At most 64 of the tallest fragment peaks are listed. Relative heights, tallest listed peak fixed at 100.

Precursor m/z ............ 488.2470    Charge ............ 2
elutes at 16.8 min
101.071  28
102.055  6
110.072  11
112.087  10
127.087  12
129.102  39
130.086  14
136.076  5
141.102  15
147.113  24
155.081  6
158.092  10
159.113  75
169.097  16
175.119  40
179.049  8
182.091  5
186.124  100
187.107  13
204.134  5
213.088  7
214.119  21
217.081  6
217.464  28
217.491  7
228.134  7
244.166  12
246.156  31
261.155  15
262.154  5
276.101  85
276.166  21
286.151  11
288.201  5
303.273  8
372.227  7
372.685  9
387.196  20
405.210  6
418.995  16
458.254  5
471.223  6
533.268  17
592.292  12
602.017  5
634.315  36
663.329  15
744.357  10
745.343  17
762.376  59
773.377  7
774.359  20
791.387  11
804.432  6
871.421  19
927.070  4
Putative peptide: NVQTQETR (99%)
Calculated mass: 974.4781 Da
Precursor mass error: +1.4 ppm
Intensity explained: 40%
Cleavages seen: 6 of 7
Protein: Receptor-type tyrosine-protein phosphatase-like N (PTPRN, Q16849)
Protein positions: 858-865
Precursor neutral mass: 974.479 Da
Fragment ions: 101.071 imm. Q | 102.055 imm. E | 112.087 imm. R-NH3 | 158.092 y1-NH3 | 175.119 y1 | 186.124 a2 | 214.119 b2 | 276.166 y2 | 372.685 y6-H2O^2+ | 387.196 y3-H2O | 405.210 y3 | 533.268 y4 | 634.315 y5 | 744.357 y6-H2O | 745.343 y6-NH3 | 762.376 y6

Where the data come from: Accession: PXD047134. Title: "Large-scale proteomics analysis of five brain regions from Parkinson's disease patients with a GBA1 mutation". Taxon: Homo sapiens. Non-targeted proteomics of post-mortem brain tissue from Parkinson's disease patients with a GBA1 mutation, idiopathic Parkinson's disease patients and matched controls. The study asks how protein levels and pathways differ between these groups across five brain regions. Conditions of this sample: material: brain tissue; clinical group: control. Proteolysis was carried out with trypsin. The instrument was Q Exactive HF, and the fragmentation method was HCD.